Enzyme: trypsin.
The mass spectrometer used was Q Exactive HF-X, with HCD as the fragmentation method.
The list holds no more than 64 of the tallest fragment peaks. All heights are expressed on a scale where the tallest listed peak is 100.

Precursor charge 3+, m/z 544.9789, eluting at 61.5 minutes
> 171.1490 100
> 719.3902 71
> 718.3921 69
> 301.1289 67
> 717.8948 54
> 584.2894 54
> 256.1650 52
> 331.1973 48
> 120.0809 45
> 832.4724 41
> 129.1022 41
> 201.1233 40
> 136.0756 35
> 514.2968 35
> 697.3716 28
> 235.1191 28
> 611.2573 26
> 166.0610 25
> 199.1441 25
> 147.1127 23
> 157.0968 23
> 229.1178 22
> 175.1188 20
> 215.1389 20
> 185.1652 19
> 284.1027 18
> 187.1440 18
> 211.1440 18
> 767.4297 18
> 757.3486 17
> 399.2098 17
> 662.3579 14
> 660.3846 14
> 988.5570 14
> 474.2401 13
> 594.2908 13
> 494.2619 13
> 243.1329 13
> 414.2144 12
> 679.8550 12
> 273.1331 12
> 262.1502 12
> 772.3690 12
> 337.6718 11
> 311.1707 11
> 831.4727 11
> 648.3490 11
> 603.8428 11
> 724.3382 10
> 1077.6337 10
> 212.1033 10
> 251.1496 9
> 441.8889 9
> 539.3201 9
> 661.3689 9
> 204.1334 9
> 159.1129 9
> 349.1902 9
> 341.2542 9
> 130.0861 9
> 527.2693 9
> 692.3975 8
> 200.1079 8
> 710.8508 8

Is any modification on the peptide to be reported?
No, none.

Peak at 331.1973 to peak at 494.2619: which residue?
Gap of 163.0646 observed, consistent with residue mass 163.0633 for tyrosine (Y).

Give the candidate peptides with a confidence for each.
1) VVDLEGSLKVVYPSK (prob. 0.99)

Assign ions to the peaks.
y1-H2O	129.1022
y1-NH3	130.0861
imm. Y	136.0756
y1	147.1127
y3-H2O^2+	157.0968
a2	171.1490
b2	199.1441
y3	331.1973
int. LKV	341.2542
y4	494.2619
y10^2+	539.3201
y11^2+	603.8428
y12^2+	660.3846
y6	692.3975
y13^2+	717.8948
y13^2+ isotope	718.3921
y14^2+	767.4297
y10	1077.6337
Apparently also in the isolation window: YHIDLDPHFNDILGQHSR (4+), giving y1 175.1188, y2 262.1502, b2 301.1289, y3 399.2098, b3 414.2144, y4 527.2693, y5 584.2894, y6 697.3716, b6 757.3486